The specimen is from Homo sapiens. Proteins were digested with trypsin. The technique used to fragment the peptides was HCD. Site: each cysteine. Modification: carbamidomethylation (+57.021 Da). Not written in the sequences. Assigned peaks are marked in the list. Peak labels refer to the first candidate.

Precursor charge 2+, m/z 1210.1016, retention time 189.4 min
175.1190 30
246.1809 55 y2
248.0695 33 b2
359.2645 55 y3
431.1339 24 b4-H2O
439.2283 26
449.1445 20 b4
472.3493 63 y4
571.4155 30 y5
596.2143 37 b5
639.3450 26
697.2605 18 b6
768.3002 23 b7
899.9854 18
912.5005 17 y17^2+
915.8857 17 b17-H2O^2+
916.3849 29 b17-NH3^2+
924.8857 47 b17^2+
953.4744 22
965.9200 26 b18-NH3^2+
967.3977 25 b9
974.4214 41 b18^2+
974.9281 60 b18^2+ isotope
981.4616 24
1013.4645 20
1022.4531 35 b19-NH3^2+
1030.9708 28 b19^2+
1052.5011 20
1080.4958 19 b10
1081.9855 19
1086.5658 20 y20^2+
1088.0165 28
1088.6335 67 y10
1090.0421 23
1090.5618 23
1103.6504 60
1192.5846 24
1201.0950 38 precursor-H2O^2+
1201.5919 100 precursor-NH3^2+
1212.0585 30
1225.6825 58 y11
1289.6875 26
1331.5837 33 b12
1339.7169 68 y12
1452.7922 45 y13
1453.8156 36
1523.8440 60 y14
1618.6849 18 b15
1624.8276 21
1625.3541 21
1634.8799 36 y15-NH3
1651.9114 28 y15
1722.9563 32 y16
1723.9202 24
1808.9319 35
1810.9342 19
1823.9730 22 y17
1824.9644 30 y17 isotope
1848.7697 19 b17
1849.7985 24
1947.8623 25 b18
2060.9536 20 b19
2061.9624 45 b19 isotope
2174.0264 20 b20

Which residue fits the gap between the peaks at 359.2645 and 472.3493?
gap=113.0848; residue=leucine or isoleucine (L/I); residue mass=113.0841

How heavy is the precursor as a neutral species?
Result 2418.189 Da; calc: (m/z − 1.00728) × 2.

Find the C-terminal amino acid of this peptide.
K (lysine).

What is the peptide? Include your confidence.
{"SCSNFTAQALNHGTETEVLLVK": 0.99}

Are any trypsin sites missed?
None.

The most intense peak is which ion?
Ion precursor-NH3^2+ is the peak at m/z 1201.5919: the whole peptide after loss of ammonia.